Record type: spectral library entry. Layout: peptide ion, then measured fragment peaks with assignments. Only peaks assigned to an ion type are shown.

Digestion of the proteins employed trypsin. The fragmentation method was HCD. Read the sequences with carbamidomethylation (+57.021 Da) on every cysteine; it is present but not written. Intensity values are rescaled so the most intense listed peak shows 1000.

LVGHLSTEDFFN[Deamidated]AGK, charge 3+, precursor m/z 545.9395
(147.113 555) "y1"
(185.165 940) "a2"
(186.123 310) "y2-H2O"
(204.134 420) "y2"
(275.172 635) "y3"
(294.155 287) "internal VGH"
(308.172 256) "internal GHL"
(379.246 116) "a4"
(390.199 1000) "y4"
(407.241 259) "b4"
(520.326 222) "b5"
(537.271 661) "y5"
(684.334 267) "y6"
(708.402 142) "b7"
(799.373 382) "y7"
(952.476 279) "b9"
Certainty: near certain, 99%

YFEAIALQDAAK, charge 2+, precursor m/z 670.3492
(147.112 248) "y1"
(201.124 94) "y2-NH3"
(218.149 60) "y2"
(283.144 1000) "a2"
(289.186 99) "y3"
(311.138 438) "b2"
(348.157 156) "internal FEA"
(404.209 76) "y4"
(440.179 150) "b3"
(511.222 63) "b4"
(532.276 69) "y5"
(645.359 155) "y6"
(716.398 512) "y7"
(829.481 246) "y8"
(900.507 344) "y9"
(1029.559 262) "y10"
Certainty: near certain, 99%

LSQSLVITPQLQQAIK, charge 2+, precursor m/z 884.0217
(147.112 182) "y1"
(201.123 187) "b2"
(311.171 82) "b3-H2O"
(329.180 124) "b3"
(398.204 257) "b4-H2O"
(416.216 281) "b4"
(511.290 86) "b5-H2O"
(587.350 87) "y5"
(700.434 95) "y6"
(925.543 1000) "y8"
(1026.593 660) "y9"
(1139.680 728) "y10"
(1238.748 479) "y11"
(1351.832 84) "y12"
Certainty: near certain, 99%